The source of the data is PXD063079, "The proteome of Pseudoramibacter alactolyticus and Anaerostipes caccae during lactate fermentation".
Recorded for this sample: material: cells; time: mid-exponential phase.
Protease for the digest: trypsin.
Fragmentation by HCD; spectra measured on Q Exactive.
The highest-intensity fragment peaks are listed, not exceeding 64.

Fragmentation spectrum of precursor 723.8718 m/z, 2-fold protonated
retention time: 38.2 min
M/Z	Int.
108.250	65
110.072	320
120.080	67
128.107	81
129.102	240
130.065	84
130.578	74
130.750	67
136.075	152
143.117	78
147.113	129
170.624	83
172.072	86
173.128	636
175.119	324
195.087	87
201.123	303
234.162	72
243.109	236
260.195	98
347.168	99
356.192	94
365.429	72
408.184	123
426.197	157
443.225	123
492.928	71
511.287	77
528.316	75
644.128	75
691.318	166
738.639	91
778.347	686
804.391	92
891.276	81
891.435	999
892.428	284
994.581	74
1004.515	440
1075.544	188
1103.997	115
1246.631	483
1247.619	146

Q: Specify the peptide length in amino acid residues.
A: Its length is 15 residues.

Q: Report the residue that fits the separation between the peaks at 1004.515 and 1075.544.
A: The gap comes to 71.029. The residue that fits is alanine (A), residue mass 71.037.

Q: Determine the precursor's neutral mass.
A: 1445.729 Da, where the mass equals 2 times (m/z − 1.00728).

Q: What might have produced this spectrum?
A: TVGNAILSGMGVGDR (prob. 0.99)

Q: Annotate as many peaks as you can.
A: 172.072 internal GN; 173.128 a2; 175.119 y1; 201.123 b2; 243.109 internal GNA; 347.168 y3; 356.192 internal GNAI; 426.197 b5-NH3; 443.225 b5; 691.318 y7; 778.347 y8; 891.435 y9; 1004.515 y10; 1075.544 y11; 1246.631 y13

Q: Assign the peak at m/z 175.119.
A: It is y1 at m/z 175.119: the last residue (R), charge 1+.

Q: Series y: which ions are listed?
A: y1, y3, y7, y8, y9, y10, y11 and y13.

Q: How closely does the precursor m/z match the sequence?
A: Theoretical m/z 723.8721; mass error -0.4 ppm.

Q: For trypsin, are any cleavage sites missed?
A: No, none.